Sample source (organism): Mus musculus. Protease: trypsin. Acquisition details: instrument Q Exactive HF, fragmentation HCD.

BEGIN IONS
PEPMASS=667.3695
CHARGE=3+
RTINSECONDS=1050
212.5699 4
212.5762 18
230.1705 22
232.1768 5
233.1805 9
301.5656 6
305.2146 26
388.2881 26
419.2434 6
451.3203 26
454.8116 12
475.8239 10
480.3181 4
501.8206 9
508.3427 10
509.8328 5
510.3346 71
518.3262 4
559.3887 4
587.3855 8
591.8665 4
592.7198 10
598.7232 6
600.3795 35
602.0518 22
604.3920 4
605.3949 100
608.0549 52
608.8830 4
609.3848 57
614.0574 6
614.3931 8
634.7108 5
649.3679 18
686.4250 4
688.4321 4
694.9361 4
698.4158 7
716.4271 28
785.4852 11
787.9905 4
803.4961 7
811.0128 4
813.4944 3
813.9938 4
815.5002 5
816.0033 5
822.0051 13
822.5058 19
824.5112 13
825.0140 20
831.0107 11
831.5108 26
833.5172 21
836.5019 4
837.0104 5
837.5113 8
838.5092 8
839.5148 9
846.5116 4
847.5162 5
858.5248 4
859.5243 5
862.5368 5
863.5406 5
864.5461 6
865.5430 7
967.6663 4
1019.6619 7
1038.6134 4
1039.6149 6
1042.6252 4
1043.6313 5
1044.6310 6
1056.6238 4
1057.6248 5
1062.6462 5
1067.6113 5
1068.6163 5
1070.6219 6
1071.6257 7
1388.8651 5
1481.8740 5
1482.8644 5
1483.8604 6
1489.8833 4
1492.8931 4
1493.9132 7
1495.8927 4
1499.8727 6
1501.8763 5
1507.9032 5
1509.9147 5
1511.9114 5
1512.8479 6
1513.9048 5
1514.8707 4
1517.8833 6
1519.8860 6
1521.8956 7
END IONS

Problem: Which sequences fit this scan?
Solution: (tmtpro)-GK(tmtpro)RS(ph)PT(ph)PGK(tmtpro)
Confidence in the match: 0.99

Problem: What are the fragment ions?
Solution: tag ion 305.2146 | y1+ 451.3203 | b3++ 475.8239 | y2+ 508.3427 | b4-H3PO4++ 510.3346 | y3-H2O+ 587.3855 | y3+ 605.3949 | precursor-H3PO4+++ 634.7108 | b6-H3PO4++ 649.3679 | y4-H3PO4+ 688.4321 | y5-H3PO4+ 785.4852 | b4-H3PO4+ 1019.6619

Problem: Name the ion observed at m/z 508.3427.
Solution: m/z 508.3427 is y2+: the last 2 residues (GK), charge 1+.

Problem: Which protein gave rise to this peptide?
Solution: Microtubule-associated protein 1A (Map1a, Q9QYR6), residues 2600 to 2608.

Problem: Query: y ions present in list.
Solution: y1, y2 and y3.

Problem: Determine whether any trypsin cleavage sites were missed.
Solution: Number missed: 2, directly after K2 and R3.